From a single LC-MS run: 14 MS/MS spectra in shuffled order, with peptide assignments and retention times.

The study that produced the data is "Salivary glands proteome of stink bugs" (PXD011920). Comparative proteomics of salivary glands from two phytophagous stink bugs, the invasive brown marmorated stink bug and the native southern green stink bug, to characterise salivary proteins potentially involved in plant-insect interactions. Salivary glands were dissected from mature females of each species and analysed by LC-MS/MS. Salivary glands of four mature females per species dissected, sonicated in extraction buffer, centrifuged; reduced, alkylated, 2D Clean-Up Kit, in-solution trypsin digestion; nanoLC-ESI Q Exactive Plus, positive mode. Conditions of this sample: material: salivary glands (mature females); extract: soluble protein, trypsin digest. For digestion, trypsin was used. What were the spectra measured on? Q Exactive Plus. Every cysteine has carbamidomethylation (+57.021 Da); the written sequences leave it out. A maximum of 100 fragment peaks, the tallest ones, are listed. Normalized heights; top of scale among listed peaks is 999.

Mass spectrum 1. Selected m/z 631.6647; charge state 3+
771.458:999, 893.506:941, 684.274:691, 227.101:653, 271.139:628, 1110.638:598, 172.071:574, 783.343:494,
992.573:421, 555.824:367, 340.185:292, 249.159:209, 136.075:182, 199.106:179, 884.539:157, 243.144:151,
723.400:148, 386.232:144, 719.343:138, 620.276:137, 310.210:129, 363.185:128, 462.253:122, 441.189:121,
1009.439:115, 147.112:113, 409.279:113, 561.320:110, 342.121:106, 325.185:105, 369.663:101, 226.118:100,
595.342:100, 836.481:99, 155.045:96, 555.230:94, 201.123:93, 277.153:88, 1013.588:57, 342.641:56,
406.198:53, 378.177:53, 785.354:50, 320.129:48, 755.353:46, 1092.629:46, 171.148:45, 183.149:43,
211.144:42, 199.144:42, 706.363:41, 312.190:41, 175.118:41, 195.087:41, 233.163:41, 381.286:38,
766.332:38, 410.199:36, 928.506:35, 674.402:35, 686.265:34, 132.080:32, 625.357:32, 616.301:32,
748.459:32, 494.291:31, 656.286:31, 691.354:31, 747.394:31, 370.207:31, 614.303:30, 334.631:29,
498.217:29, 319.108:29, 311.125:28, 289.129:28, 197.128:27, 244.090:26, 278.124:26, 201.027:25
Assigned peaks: 147.112 -> y1+; 363.185 -> y3+; 462.253 -> y4+; 561.320 -> y5+; 674.402 -> y6+; 771.458 -> y7+; 386.232 -> y7++; 884.539 -> y8+; 1013.588 -> y9+; 1110.638 -> y10+; 555.824 -> y10++; 195.087 -> b2+; 342.121 -> b3+; 441.189 -> b4+; 555.230 -> b5+; 278.124 -> b5++; 684.274 -> b6+; 342.641 -> b6++; 783.343 -> b7+; 1009.439 -> b9+; 1092.629 -> y10-H2O+; 620.276 -> b6-CH4SO+; 719.343 -> b7-CH4SO+; 171.148 -> int VV-CO; 183.149 -> int IP-CO; 197.128 -> int VP; 199.106 -> int PE-CO; 199.144 -> int VV; 201.123 -> int VT; 211.144 -> int IP; 227.101 -> int PE; 244.090 -> int NE; 310.210 -> int PLV; 340.185 -> int PEI; 409.279 -> int PLVV; 625.357 -> int PLVVTD
First choice: GHM(+15.99)VNEVPEIPLVVTDK
Certainty: secure, 99%
Probable co-eluting peptide: GNVVGIQTSFLK (2+), giving 172.071 -> b2+; 271.139 -> b3+; 370.207 -> b4+; 595.342 -> y5+; 723.400 -> y6+; 836.481 -> y7+; 893.506 -> y8+; 992.573 -> y9+
Retention time: 37.9 min

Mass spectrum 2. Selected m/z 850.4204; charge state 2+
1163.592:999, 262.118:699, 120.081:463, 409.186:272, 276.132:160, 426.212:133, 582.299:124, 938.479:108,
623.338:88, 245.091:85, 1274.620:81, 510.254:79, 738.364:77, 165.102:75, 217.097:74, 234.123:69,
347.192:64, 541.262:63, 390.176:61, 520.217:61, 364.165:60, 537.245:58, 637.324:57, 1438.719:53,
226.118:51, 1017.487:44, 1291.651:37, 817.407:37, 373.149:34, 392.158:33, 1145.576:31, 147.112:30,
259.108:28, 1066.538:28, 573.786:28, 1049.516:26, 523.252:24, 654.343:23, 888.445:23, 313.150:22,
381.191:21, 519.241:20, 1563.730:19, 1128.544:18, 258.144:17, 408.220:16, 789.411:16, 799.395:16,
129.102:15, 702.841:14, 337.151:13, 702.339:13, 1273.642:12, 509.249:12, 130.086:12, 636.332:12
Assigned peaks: 147.112 -> y1+; 347.192 -> y3+; 510.254 -> y4+; 623.338 -> y5+; 738.364 -> y6+; 938.479 -> y8+; 1066.538 -> y9+; 1163.592 -> y10+; 582.299 -> y10++; 1291.651 -> y11+; 1438.719 -> y12+; 262.118 -> b2+; 409.186 -> b3+; 537.245 -> b4+; 129.102 -> y1-H2O+; 130.086 -> y1-NH3+; 258.144 -> y2-H2O+; 1049.516 -> y9-NH3+; 1145.576 -> y10-H2O+; 573.786 -> y10-NH3++; 1273.642 -> y11-H2O+; 1274.620 -> y11-NH3+; 637.324 -> y11-H2O++; 245.091 -> b2-NH3+; 392.158 -> b3-NH3+; 520.217 -> b4-NH3+; 234.123 -> a2+; 381.191 -> a3+; 509.249 -> a4+; 226.118 -> int QP; 276.132 -> int FQ; 313.150 -> int PQS; 390.176 -> int NFQ; 541.262 -> int PQSLD; 654.343 -> int PQSLDL; 120.081 -> Imm-F
First choice: FNFQPQSLDLYAEK
Certainty: secure, 99%
Retention time: 44.0 min

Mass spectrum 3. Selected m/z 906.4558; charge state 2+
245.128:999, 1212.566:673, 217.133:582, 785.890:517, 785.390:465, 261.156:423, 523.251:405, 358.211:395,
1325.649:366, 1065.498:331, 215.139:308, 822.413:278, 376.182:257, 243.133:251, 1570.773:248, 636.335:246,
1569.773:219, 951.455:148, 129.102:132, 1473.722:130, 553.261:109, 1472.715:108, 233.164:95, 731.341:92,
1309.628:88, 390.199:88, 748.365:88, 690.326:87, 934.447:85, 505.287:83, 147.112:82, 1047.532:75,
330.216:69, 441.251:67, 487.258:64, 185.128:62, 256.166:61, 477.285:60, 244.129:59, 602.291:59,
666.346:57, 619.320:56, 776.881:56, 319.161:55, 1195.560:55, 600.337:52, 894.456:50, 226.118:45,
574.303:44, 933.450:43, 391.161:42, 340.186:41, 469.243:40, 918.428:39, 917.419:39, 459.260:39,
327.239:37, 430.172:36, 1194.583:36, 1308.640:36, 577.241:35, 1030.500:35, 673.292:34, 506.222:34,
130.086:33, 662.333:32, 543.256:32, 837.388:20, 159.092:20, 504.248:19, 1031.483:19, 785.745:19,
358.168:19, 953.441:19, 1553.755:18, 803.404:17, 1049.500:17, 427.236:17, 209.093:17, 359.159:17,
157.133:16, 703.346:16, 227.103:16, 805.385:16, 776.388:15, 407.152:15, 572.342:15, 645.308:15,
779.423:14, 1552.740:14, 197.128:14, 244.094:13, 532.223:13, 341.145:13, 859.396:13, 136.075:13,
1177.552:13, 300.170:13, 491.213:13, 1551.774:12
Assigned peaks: 147.112 -> y1+; 261.156 -> y2+; 376.182 -> y3+; 523.251 -> y4+; 636.335 -> y5+; 822.413 -> y6+; 951.455 -> y7+; 1065.498 -> y8+; 1212.566 -> y9+; 1325.649 -> y10+; 1472.715 -> y11+; 1569.773 -> y12+; 785.390 -> y12++; 243.133 -> b2+; 340.186 -> b3+; 487.258 -> b4+; 600.337 -> b5+; 129.102 -> y1-H2O+; 130.086 -> y1-NH3+; 244.129 -> y2-NH3+; 358.168 -> y3-H2O+; 359.159 -> y3-NH3+; 506.222 -> y4-NH3+; 805.385 -> y6-NH3+; 933.450 -> y7-H2O+; 1552.740 -> y12-NH3+; 776.388 -> y12-H2O++; 776.881 -> y12-NH3++; 469.243 -> b4-H2O+; 215.139 -> a2+; 459.260 -> a4+; 572.342 -> a5+; 209.093 -> int EP-H2O; 217.133 -> int PF-CO; 227.103 -> int EP; 244.094 -> int NE; 245.128 -> int PF; 300.170 -> int WL; 358.211 -> int PFI; 391.161 -> int FNE; 430.172 -> int NEW; 504.248 -> int IFNE; 543.256 -> int NEWL; 577.241 -> int FNEW; 619.320 -> int PFIFN; 748.365 -> int PFIFNE; 159.092 -> Imm-W; 785.890 -> y12++ iso1; 1473.722 -> y11+ iso1; 1553.755 -> y12-NH3+ iso1; 1570.773 -> y12+ iso1
First choice: LEPFIFNEWLFDNK
Certainty: secure, 99%
Retention time: 63.2 min

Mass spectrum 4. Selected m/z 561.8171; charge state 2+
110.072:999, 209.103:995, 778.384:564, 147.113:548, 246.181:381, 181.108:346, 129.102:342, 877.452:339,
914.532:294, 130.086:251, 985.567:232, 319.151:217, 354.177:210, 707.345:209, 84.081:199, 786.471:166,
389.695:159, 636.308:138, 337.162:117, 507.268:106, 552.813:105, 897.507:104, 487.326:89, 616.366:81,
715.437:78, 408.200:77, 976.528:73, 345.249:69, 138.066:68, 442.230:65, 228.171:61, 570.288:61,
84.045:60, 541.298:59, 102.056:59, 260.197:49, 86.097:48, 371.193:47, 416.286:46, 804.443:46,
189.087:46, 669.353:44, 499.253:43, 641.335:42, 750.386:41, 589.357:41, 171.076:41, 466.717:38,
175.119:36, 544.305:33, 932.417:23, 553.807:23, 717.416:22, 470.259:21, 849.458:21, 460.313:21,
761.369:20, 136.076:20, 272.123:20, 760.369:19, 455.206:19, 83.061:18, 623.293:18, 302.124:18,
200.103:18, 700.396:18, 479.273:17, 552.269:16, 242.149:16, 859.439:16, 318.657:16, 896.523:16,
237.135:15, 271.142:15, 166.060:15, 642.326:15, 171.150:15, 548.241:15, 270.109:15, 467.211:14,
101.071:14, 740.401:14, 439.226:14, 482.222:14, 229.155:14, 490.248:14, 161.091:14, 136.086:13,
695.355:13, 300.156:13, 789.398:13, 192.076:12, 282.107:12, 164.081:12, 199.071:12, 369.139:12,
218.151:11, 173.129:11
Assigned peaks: 147.113 -> y1+; 246.181 -> y2+; 345.249 -> y3+; 416.286 -> y4+; 487.326 -> y5+; 616.366 -> y6+; 715.437 -> y7+; 786.471 -> y8+; 914.532 -> y9+; 985.567 -> y10+; 209.103 -> b2+; 337.162 -> b3+; 408.200 -> b4+; 507.268 -> b5+; 636.308 -> b6+; 318.657 -> b6++; 707.345 -> b7+; 354.177 -> b7++; 778.384 -> b8+; 389.695 -> b8++; 877.452 -> b9+; 439.226 -> b9++; 976.528 -> b10+; 129.102 -> y1-H2O+; 130.086 -> y1-NH3+; 228.171 -> y2-H2O+; 229.155 -> y2-NH3+; 896.523 -> y9-H2O+; 897.507 -> y9-NH3+; 319.151 -> b3-H2O+; 760.369 -> b8-H2O+; 859.439 -> b9-H2O+; 181.108 -> a2+; 479.273 -> a5+; 750.386 -> a8+; 849.458 -> a9+; 552.813 -> p-H2O++; 200.103 -> int AQ; 242.149 -> int AAV; 271.142 -> int AQA; 272.123 -> int EAA; 300.156 -> int AVE; 371.193 -> int AVEA; 84.045 -> Imm-E-H2O; 84.081 -> Imm-K-NH3; 101.071 -> Imm-Q; 102.056 -> Imm-E; 110.072 -> Imm-H
First choice: HAQAVEAAVVK
Certainty: secure, 99%
Retention time: 14.6 min

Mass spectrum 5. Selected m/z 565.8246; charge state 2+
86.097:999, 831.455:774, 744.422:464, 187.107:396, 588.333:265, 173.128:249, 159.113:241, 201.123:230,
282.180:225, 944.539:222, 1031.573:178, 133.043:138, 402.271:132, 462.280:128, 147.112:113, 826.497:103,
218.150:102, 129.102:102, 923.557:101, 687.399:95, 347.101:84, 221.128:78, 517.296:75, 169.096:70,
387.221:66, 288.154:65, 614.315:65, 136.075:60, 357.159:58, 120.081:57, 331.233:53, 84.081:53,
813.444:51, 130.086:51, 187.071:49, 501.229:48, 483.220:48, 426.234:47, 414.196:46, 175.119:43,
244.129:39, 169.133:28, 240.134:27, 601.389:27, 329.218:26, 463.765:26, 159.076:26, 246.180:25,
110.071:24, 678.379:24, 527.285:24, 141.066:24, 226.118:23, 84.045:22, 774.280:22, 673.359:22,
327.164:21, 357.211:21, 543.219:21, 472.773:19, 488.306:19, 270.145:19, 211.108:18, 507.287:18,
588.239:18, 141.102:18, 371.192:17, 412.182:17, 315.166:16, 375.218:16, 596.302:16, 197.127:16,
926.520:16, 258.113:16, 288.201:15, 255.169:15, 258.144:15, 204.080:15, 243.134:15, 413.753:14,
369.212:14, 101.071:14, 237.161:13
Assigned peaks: 147.112 -> y1+; 218.150 -> y2+; 331.233 -> y3+; 402.271 -> y4+; 517.296 -> y5+; 588.333 -> y6+; 687.399 -> y7+; 744.422 -> y8+; 831.455 -> y9+; 944.539 -> y10+; 472.773 -> y10++; 1031.573 -> y11+; 187.107 -> b2+; 387.221 -> b4+; 129.102 -> y1-H2O+; 130.086 -> y1-NH3+; 201.123 -> y2-NH3+; 813.444 -> y9-H2O+; 926.520 -> y10-H2O+; 463.765 -> y10-H2O++; 507.287 -> y11-H2O++; 169.096 -> b2-H2O+; 282.180 -> b3-H2O+; 369.212 -> b4-H2O+; 426.234 -> b5-H2O+; 159.113 -> a2+; 159.076 -> int AD-CO; 187.071 -> int AD; 226.118 -> int SGV-H2O; 240.134 -> int LSG-H2O; 244.129 -> int SGV; 258.144 -> int LSG; 270.145 -> int SLS-H2O; 288.154 -> int SLS; 315.166 -> int SGVA; 357.211 -> int LSGV; 371.192 -> int ADAI; 84.081 -> Imm-K-NH3; 86.097 -> Imm-L/I
First choice: VSLSGVADAIAK
Certainty: secure, 99%
Retention time: 35.4 min

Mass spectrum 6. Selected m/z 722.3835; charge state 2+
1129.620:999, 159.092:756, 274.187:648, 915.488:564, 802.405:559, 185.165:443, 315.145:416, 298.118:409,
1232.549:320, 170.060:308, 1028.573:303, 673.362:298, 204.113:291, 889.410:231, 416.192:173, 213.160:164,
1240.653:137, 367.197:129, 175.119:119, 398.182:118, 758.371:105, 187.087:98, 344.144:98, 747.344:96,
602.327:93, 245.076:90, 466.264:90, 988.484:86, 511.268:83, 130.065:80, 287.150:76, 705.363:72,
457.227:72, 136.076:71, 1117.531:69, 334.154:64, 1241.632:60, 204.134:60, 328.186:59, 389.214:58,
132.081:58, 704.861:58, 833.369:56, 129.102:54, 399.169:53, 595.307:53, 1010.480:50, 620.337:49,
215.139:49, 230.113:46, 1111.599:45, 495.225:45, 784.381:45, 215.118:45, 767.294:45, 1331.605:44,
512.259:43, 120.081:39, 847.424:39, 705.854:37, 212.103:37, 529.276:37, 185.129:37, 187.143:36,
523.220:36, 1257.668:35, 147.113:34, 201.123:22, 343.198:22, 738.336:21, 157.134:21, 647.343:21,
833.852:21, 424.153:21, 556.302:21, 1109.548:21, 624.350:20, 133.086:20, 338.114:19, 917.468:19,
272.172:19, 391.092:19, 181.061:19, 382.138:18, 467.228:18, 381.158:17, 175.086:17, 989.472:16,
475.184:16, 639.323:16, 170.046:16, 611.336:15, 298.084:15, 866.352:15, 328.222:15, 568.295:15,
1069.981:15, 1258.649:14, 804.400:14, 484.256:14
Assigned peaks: 175.119 -> y1+; 274.187 -> y2+; 389.214 -> y3+; 602.327 -> y5+; 673.362 -> y6+; 802.405 -> y7+; 915.488 -> y8+; 1028.573 -> y9+; 1129.620 -> y10+; 1257.668 -> y11+; 315.145 -> b2+; 416.192 -> b3+; 529.276 -> b4+; 1111.599 -> y10-H2O+; 1240.653 -> y11-NH3+; 620.337 -> y11-H2O++; 298.118 -> b2-NH3+; 398.182 -> b3-H2O+; 399.169 -> b3-NH3+; 511.268 -> b4-H2O+; 624.350 -> b5-H2O+; 287.150 -> a2+; 187.143 -> int TL-CO; 212.103 -> int QT-H2O; 215.139 -> int TL; 230.113 -> int QT; 328.222 -> int TLI; 343.198 -> int QTL; 159.092 -> Imm-W
First choice: WQTLIEANVDVR
Certainty: secure, 99%
Retention time: 38.4 min

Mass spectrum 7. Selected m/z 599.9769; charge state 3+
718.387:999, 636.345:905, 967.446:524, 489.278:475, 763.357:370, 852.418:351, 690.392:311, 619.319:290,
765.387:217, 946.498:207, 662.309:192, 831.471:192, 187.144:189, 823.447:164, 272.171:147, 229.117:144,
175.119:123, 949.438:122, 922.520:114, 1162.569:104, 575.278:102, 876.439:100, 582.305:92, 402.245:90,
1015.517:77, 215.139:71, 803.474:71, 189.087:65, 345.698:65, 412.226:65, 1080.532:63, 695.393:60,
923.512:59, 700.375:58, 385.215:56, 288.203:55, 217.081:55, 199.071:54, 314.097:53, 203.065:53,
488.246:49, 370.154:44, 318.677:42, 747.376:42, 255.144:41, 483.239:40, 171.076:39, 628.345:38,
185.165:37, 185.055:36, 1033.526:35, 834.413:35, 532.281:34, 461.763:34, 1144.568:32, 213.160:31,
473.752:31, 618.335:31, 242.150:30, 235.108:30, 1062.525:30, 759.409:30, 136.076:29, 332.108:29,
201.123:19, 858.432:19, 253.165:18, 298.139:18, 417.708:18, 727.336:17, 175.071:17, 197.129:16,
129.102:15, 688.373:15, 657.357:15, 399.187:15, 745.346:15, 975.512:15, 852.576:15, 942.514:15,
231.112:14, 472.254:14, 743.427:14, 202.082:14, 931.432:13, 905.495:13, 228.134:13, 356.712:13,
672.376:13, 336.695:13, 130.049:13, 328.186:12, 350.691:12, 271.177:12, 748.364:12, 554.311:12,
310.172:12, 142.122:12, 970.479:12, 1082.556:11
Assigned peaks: 175.119 -> y1+; 288.203 -> y2+; 402.245 -> y3+; 489.278 -> y4+; 636.345 -> y5+; 318.677 -> y5++; 765.387 -> y6+; 852.418 -> y7+; 967.446 -> y8+; 1080.532 -> y9+; 385.215 -> b3+; 619.319 -> b5+; 718.387 -> b6+; 831.471 -> b7+; 946.498 -> b8+; 473.752 -> b8++; 1033.526 -> b9+; 1162.569 -> b10+; 271.177 -> y2-NH3+; 472.254 -> y4-NH3+; 618.335 -> y5-H2O+; 747.376 -> y6-H2O+; 748.364 -> y6-NH3+; 834.413 -> y7-H2O+; 417.708 -> y7-H2O++; 949.438 -> y8-H2O+; 1062.525 -> y9-H2O+; 253.165 -> b2-NH3+; 700.375 -> b6-H2O+; 350.691 -> b6-H2O++; 1015.517 -> b9-H2O+; 1144.568 -> b10-H2O+; 690.392 -> a6+; 803.474 -> a7+; 175.071 -> int DS-CO; 185.055 -> int DS-H2O; 185.165 -> int VI-CO; 189.087 -> int SE-CO; 199.071 -> int SE-H2O; 201.123 -> int ID-CO; 202.082 -> int SN; 203.065 -> int DS; 213.160 -> int VI; 217.081 -> int SE; 228.134 -> int NI; 229.117 -> int ID; 235.108 -> int FS; 314.097 -> int DSE-H2O; 328.186 -> int VID; 332.108 -> int DSE
First choice: LRDFSVIDSEFSNIR
Certainty: secure, 99%
Retention time: 41.7 min

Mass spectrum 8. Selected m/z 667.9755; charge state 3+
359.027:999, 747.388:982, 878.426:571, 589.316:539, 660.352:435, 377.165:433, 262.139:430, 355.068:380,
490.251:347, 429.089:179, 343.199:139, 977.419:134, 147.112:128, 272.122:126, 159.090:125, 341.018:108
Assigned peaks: 147.112 -> y1+; 262.139 -> y2+; 377.165 -> y3+; 490.251 -> y4+; 589.316 -> y5+; 660.352 -> y6+; 747.388 -> y7+; 878.426 -> y8+; 272.122 -> b3+; 977.419 -> b9+
First choice: VGDVNEFDTFMSAVIDDK
Certainty: secure, 99%
Retention time: 59.3 min

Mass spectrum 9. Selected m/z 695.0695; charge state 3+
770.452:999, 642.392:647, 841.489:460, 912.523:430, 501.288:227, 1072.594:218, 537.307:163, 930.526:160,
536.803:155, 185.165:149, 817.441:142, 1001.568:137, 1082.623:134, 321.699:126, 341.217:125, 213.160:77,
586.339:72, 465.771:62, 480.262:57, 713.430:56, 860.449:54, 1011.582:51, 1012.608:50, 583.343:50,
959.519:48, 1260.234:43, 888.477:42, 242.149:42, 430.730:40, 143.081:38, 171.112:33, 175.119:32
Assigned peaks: 175.119 -> y1+; 642.392 -> y6+; 321.699 -> y6++; 713.430 -> y7+; 770.452 -> y8+; 841.489 -> y9+; 912.523 -> y10+; 1011.582 -> y11+; 1082.623 -> y12+; 213.160 -> b2+; 341.217 -> b3+; 583.343 -> b5+; 817.441 -> b7+; 930.526 -> b8+; 1001.568 -> b9+; 1072.594 -> b10+; 185.165 -> a2+; 143.081 -> int AA; 171.112 -> int AV; 242.149 -> int QI
First choice: LVQIEYALAAVAAGAPSIGIR
Certainty: secure, 99%
Retention time: 61.8 min

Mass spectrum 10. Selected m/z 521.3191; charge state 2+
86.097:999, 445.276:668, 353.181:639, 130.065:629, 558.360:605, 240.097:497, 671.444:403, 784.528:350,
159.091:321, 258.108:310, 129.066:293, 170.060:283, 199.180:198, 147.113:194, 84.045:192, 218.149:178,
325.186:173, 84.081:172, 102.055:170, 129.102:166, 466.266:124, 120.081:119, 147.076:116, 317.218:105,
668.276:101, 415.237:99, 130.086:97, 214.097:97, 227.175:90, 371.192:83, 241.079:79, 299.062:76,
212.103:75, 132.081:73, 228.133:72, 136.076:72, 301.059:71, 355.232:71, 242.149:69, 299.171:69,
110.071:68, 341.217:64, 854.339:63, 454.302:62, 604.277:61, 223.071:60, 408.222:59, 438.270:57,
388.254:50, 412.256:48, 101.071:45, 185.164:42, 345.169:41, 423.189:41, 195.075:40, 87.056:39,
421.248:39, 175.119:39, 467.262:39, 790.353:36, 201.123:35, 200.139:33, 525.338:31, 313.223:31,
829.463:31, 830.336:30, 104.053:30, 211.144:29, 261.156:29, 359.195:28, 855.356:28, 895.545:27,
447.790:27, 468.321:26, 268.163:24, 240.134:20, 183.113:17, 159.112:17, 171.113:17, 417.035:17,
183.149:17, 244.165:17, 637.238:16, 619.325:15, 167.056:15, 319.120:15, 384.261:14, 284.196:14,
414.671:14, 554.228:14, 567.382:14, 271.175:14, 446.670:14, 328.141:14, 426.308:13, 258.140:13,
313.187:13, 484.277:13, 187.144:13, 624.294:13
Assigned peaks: 147.113 -> y1+; 218.149 -> y2+; 317.218 -> y3+; 388.254 -> y4+; 445.276 -> y5+; 558.360 -> y6+; 671.444 -> y7+; 784.528 -> y8+; 258.108 -> b2+; 371.192 -> b3+; 484.277 -> b4+; 129.102 -> y1-H2O+; 130.086 -> y1-NH3+; 200.139 -> y2-H2O+; 201.123 -> y2-NH3+; 240.097 -> b2-H2O+; 241.079 -> b2-NH3+; 353.181 -> b3-H2O+; 466.266 -> b4-H2O+; 102.055 -> a1+; 129.066 -> int GA; 171.113 -> int IG; 199.180 -> int LL-CO; 227.175 -> int LL; 228.133 -> int GAV; 242.149 -> int QL; 284.196 -> int LIG; 299.171 -> int GAVA; 341.217 -> int IGAV; 355.232 -> int QLL; 84.045 -> Imm-E-H2O; 84.081 -> Imm-K-NH3; 86.097 -> Imm-L/I; 101.071 -> Imm-Q
First choice: EQLLIGAVAK
Certainty: secure, 99%
Retention time: 31.2 min

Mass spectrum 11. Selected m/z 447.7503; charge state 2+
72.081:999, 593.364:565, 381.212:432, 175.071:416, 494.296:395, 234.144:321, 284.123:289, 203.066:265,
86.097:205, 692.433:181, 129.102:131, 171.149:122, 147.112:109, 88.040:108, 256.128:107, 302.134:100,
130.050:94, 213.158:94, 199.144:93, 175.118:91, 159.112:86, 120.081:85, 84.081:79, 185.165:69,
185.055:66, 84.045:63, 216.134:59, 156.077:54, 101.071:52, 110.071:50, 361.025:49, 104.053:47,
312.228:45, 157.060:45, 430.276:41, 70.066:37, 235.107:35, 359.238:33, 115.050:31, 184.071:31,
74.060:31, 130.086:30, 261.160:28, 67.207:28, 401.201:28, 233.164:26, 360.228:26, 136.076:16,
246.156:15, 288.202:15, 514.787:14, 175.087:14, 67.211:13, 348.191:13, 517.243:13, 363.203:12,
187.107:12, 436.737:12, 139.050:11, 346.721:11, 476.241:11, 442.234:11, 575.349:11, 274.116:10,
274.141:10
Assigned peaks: 147.112 -> y1+; 234.144 -> y2+; 381.212 -> y3+; 494.296 -> y4+; 593.364 -> y5+; 692.433 -> y6+; 346.721 -> y6++; 203.066 -> b2+; 302.134 -> b3+; 401.201 -> b4+; 129.102 -> y1-H2O+; 130.086 -> y1-NH3+; 216.134 -> y2-H2O+; 363.203 -> y3-H2O+; 575.349 -> y5-H2O+; 185.055 -> b2-H2O+; 284.123 -> b3-H2O+; 88.040 -> a1+; 175.071 -> a2+; 274.141 -> a3+; 159.112 -> int SV-CO; 171.149 -> int VV-CO; 185.165 -> int VI-CO; 187.107 -> int SV; 199.144 -> int VV; 213.158 -> int VI; 233.164 -> int IF-CO; 235.107 -> int FS; 261.160 -> int IF; 312.228 -> int VVI; 348.191 -> int IFS; 360.228 -> int VIF; 72.081 -> Imm-V; 84.081 -> Imm-K-NH3; 86.097 -> Imm-L/I; 120.081 -> Imm-F
First choice: DSVVIFSK
Certainty: secure, 99%
Retention time: 27.6 min

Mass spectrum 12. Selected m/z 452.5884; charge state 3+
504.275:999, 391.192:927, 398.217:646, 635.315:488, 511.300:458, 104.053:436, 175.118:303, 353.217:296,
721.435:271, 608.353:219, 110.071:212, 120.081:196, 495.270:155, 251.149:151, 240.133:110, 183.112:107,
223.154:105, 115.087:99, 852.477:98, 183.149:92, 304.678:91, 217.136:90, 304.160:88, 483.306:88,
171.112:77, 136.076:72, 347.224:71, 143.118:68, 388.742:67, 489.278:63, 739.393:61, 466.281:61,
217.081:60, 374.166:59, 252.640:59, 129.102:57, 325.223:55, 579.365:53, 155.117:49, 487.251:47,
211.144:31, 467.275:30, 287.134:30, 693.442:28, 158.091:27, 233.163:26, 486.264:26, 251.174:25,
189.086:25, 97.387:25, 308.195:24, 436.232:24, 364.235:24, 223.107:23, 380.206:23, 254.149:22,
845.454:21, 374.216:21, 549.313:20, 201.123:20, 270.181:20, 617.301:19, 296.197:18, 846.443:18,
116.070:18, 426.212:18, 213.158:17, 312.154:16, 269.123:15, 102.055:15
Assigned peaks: 175.118 -> y1+; 304.160 -> y2+; 391.192 -> y3+; 504.275 -> y4+; 252.640 -> y4++; 635.315 -> y5+; 845.454 -> y7+; 398.217 -> b3+; 511.300 -> b4+; 608.353 -> b5+; 304.678 -> b5++; 721.435 -> b6+; 852.477 -> b7+; 158.091 -> y1-NH3+; 287.134 -> y2-NH3+; 374.166 -> y3-NH3+; 486.264 -> y4-H2O+; 487.251 -> y4-NH3+; 617.301 -> y5-H2O+; 380.206 -> b3-H2O+; 233.163 -> a2+; 483.306 -> a4+; 693.442 -> a6+; 183.112 -> int LS-H2O; 183.149 -> int IP-CO; 189.086 -> int SE-CO; 201.123 -> int LS; 211.144 -> int IP; 217.081 -> int SE; 223.154 -> int LH-CO; 251.149 -> int LH; 364.235 -> int LHI; 102.055 -> Imm-E; 104.053 -> Imm-M; 110.071 -> Imm-H; 120.081 -> Imm-F
First choice: FLHIPLMLSER
Certainty: secure, 99%
Retention time: 45.5 min

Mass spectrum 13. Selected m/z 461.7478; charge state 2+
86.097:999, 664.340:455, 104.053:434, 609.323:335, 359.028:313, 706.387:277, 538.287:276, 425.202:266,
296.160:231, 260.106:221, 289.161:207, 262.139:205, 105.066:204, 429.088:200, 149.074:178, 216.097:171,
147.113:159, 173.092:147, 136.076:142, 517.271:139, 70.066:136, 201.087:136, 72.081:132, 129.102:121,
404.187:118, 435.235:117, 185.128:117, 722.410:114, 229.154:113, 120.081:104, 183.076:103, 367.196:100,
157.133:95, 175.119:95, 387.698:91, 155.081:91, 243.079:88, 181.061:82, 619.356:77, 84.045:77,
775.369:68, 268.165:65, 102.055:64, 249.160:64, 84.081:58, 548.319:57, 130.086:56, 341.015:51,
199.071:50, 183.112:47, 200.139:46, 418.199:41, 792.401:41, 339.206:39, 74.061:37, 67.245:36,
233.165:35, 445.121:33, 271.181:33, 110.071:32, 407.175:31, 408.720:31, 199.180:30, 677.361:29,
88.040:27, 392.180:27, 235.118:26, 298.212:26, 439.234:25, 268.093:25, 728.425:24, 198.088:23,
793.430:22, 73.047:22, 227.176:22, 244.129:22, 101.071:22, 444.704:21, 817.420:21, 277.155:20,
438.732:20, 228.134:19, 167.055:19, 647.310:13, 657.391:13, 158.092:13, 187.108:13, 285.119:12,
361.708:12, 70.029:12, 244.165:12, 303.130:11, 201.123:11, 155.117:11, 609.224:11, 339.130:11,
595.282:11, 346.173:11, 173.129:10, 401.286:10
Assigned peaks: 147.113 -> y1+; 262.139 -> y2+; 425.202 -> y3+; 538.287 -> y4+; 609.323 -> y5+; 722.410 -> y6+; 361.708 -> y6++; 201.087 -> b2+; 129.102 -> y1-H2O+; 130.086 -> y1-NH3+; 244.129 -> y2-H2O+; 183.076 -> b2-H2O+; 296.160 -> b3-H2O+; 367.196 -> b4-H2O+; 102.055 -> a1+; 173.092 -> a2+; 298.212 -> int LAL; 392.180 -> int LYD; 84.045 -> Imm-E-H2O; 84.081 -> Imm-K-NH3; 86.097 -> Imm-L/I; 88.040 -> Imm-D; 136.076 -> Imm-Y
First choice: EALALYDK
Certainty: secure, 99%
Retention time: 23.9 min

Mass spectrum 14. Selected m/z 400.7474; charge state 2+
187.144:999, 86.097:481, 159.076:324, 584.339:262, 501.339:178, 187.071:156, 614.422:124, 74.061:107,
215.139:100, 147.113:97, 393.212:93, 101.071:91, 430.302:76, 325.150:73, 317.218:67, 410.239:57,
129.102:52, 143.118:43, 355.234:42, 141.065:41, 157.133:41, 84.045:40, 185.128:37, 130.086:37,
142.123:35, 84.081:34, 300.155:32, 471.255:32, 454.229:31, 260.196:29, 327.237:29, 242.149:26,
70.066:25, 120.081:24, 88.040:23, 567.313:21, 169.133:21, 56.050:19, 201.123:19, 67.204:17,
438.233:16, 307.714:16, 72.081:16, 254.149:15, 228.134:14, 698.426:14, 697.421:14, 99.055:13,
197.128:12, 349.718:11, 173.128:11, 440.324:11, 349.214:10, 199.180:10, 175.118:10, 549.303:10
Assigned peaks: 147.113 -> y1+; 260.196 -> y2+; 317.218 -> y3+; 430.302 -> y4+; 501.339 -> y5+; 614.422 -> y6+; 307.714 -> y6++; 187.071 -> b2+; 300.155 -> b3+; 129.102 -> y1-H2O+; 130.086 -> y1-NH3+; 88.040 -> a1+; 159.076 -> a2+; 242.149 -> int ALG; 355.234 -> int LALG; 84.081 -> Imm-K-NH3; 86.097 -> Imm-L/I
First choice: DALALGIK
Certainty: secure, 99%
Retention time: 29.3 min